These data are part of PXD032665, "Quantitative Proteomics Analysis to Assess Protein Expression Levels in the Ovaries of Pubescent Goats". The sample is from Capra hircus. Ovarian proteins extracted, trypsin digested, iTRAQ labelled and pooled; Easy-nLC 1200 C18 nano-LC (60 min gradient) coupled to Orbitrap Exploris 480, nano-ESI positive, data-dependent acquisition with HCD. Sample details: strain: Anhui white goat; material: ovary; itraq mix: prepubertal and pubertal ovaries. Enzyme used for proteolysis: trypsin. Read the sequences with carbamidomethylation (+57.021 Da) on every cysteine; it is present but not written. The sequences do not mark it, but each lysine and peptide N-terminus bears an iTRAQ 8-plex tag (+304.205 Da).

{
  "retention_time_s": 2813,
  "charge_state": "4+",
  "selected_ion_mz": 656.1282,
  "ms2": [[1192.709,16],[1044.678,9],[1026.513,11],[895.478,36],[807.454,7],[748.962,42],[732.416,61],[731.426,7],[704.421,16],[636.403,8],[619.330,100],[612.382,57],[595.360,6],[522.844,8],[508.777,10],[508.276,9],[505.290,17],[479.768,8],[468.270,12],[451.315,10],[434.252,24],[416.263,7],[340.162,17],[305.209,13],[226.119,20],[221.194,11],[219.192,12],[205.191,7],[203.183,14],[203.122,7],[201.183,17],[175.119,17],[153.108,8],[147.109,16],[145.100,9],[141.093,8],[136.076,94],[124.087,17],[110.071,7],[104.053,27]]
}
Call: EANIYMVPQNIKPVLQR
Est. probability: 0.99
Precursor error: -5.6 ppm
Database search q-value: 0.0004
Observed mass: 2620.484 Da
Order taken from the database: P8-Q9, N10-I11, P13-V14, L15-Q16
Marked peaks: 104.053 (immonium M), 136.076 (immonium Y), 175.119 (y1+), 226.119 (int(PQ)), 305.209 (intact tag), 340.162 (int(PQN)), 416.263 (y3+), 434.252 (b1+), 505.290 (b2+), 522.844 (y6++), 595.360 (y5-NH3+), 612.382 (y5+), 619.330 (b3+), 636.403 (y8++), 704.421 (a4+), 732.416 (b4+), 748.962 (y10++), 895.478 (b5+), 1026.513 (b6+), 1044.678 (y6+)